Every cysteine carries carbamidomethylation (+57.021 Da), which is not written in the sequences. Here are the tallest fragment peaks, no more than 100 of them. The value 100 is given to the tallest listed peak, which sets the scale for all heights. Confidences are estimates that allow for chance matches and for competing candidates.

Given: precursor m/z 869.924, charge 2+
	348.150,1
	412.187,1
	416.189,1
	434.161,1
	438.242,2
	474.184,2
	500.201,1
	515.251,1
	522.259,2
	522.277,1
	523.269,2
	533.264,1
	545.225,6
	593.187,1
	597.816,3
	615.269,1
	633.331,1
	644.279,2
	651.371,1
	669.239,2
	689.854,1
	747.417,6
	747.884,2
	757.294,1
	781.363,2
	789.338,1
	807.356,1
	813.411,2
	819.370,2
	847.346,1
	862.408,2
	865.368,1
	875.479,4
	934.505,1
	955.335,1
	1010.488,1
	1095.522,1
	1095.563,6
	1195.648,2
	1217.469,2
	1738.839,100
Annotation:
1738.839 p
545.225 b(5)
1095.563 y(9)
747.417 y(6)
875.479 y(7)
597.816 y(10)(2+)
474.184 b(4)
522.259 y(4)
644.279 b(6)
747.884 y(13)(2+)
438.242 y(7)(2+)
633.331 y(11)(2+)
789.338 b(7)-18
847.346 b(8)-17
807.356 b(7)
Shortlist:
  DETQAVYGQPKPYSR, probability 99%
Modifications: none
Formula: C76H115N21O26
Explained intensity: 79%
Species: Caulobacter vibrioides
Measured neutral mass: 1737.833 Da
Stretches of unproven order: D1-E2, T3-Q4, P10-K11, P12-R15

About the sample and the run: Species: Caulobacter vibrioides NA1000. Sample details: strain: NA1000; material: whole cells. Proteins were proteolysed with trypsin. The data come from timsTOF Pro.